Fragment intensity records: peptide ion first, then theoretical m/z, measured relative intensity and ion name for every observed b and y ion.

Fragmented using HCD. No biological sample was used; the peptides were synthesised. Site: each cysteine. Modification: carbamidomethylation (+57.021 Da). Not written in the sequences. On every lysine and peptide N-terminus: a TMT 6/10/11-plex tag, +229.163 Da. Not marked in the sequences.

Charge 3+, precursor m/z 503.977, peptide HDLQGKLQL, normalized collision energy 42
132.102 40 y1
184.118 110 b1^2
241.632 340 b2^2
260.160 20 y2
298.174 80 b3^2
362.203 60 b4^2
367.229 270 b1
390.714 50 b5^2
482.256 999 b2
569.343 230 b6^2
595.340 230 b3
625.885 40 b7^2
723.399 30 b4
730.502 10 y4
780.420 20 b5
787.524 60 y5

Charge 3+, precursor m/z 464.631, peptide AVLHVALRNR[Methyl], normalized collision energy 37
189.135 260 y1
230.143 20 y3^2
286.685 30 y4^2
301.207 100 b1
303.178 60 y2
322.204 50 y5^2
325.713 460 b4^2
371.738 60 y6^2
375.247 70 b5^2
400.276 360 b2
410.766 70 b6^2
440.267 120 y7^2
467.308 20 b7^2
496.809 90 y8^2
513.360 999 b3
545.358 40 b8^2
546.343 90 y9^2
572.363 70 y4
602.380 70 b9^2
643.400 140 y5
650.419 140 b4
742.468 80 y6
879.527 30 y7

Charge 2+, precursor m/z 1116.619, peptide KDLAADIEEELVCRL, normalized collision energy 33
288.203 60 y2
448.234 130 y3
547.302 110 y4
587.428 410 b1
593.366 30 b7^2
657.887 100 b8^2
660.386 310 y5
702.455 999 b2
722.408 100 b9^2
786.930 519 b10^2
789.429 280 y6
815.539 180 b3
843.472 270 b11^2
886.576 190 b4
893.006 130 b12^2
918.471 240 y7
957.613 140 b5
1047.514 130 y8
1051.072 120 b14^2
1072.640 719 b6
1160.598 689 y9
1185.724 60 b7
1275.625 80 y10
1314.767 130 b8
1346.662 70 y11
1417.699 90 y12
1443.810 60 b9
1530.783 180 y13
1572.852 50 b10
1645.810 70 y14
1685.936 40 b11

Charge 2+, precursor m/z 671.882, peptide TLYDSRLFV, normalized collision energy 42
118.086 20 y1
265.155 160 y2
331.218 390 b1
444.302 400 b2
483.266 210 b6^2
534.340 60 y4
539.808 20 b7^2
607.365 280 b3
613.343 30 b8^2
621.372 999 y5
722.392 709 b4
736.399 50 y6
809.424 120 b5
899.462 60 y7
1012.546 60 y8

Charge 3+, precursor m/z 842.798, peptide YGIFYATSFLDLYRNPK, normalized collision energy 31
393.234 143 b1
473.328 285 y2
510.314 999 y6^2
563.339 285 b3
587.371 143 y3
710.407 143 b4
827.462 143 y12^2
908.993 143 y13^2
982.528 285 y14^2
1067.580 285 y16^2

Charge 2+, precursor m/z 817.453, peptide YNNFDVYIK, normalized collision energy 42
376.276 779 y1
393.234 410 b1
489.360 330 y2
507.276 280 b2
621.319 300 b3
652.423 320 y3
751.492 210 y4
768.388 110 b4
866.518 50 y5
883.415 999 b5
982.483 210 b6
1013.587 30 y6
1127.630 20 y7
1145.547 110 b7
1241.673 20 y8
1258.631 20 b8

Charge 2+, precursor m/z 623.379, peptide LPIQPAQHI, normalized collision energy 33
269.161 999 y2
343.254 569 b1
397.219 70 y3
440.307 30 b2
468.257 20 y4
553.391 190 b3
557.832 270 b8^2
565.309 270 y5
681.450 639 b4
778.502 20 b5
849.540 190 b6
903.505 110 y8
977.598 370 b7

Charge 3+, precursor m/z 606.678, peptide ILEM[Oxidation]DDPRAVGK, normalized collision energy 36
343.254 40 b1
428.782 999 y6^2
433.297 20 y2
456.338 20 b2
532.366 20 y3
603.403 40 y4
962.470 60 b6

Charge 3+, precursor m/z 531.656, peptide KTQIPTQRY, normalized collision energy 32
182.081 330 y1
294.218 130 b1^2
332.674 70 y5^2
344.742 60 b2^2
408.771 879 b3^2
465.313 999 b4^2
466.241 90 y3
513.839 20 b5^2
564.363 320 b6^2
567.289 50 y4
587.428 30 b1
628.392 250 b7^2
664.341 889 y5
777.425 160 y6
816.534 50 b3
905.484 90 y7
929.618 70 b4
1006.532 130 y8

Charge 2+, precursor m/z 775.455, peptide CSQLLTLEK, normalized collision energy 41
376.276 649 y1
390.201 470 b1
477.233 270 b2
505.318 330 y2
605.291 999 b3
618.402 280 y3
718.376 729 b4
719.450 390 y4
831.460 539 b5
832.534 340 y5
932.507 380 b6
945.618 150 y6
1045.591 80 b7
1073.677 30 y7
1160.709 110 y8
1174.634 110 b8

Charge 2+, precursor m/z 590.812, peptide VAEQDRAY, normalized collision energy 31
182.081 250 y1
253.118 160 y2
329.239 420 b1
400.276 250 b2
409.219 869 y3
464.756 849 b6^2
500.275 220 b7^2
524.246 50 y4
529.318 500 b3
652.305 280 y5
657.377 270 b4
772.404 999 b5
781.348 150 y6
852.385 749 y7